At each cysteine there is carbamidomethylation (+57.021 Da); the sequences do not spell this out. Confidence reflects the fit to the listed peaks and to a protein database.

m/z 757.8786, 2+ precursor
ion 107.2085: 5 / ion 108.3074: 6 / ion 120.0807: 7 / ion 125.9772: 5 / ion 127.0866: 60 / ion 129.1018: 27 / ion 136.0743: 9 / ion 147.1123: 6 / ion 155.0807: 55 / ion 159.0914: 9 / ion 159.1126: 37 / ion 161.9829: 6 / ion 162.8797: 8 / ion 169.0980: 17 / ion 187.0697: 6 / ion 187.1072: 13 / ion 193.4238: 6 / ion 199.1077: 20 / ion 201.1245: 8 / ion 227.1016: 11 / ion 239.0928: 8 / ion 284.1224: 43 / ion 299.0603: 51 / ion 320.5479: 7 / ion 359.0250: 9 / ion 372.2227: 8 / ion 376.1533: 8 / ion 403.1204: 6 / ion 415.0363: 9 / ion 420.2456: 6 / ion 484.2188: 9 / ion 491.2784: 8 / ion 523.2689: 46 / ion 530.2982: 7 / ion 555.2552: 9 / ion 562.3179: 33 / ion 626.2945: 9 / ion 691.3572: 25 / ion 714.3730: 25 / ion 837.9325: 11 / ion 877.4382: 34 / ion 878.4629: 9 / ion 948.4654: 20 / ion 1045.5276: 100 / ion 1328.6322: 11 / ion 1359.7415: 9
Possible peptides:
#1 SVGPEPAWEAAATTK | high
PTMs: none | Molecular formula: C67H103N17O23 | Monoisotopic mass: 1513.7413 Da | Share of listed intensity explained: 75% | Bond coverage: 10 of 14 | From protein: Perilipin-4 (PLIN4, Q96Q06)
Fragment ions: 127.0866 = int. GP-CO, 129.1018 = y1-H2O, 147.1123 = y1, 155.0807 = int. GP, 159.0914 = imm. W, 159.1126 = a2, 169.0980 = b2-H2O, 187.1072 = b2, 199.1077 = int. PE-CO, 227.1016 = int. PE, 284.1224 = int. GPE, 420.2456 = y4, 484.2188 = int. EPAW, 491.2784 = y5, 523.2689 = y10++, 555.2552 = int. PAWEA, 562.3179 = y6, 626.2945 = int. PAWEAA, 691.3572 = y7, 714.3730 = y14++, 877.4382 = y8, 948.4654 = y9, 1045.5276 = y10, 1328.6322 = y13

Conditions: Source species: Homo sapiens. Sample details: material: omental adipose tissue; method: label-free, Q Exactive. These are HCD spectra.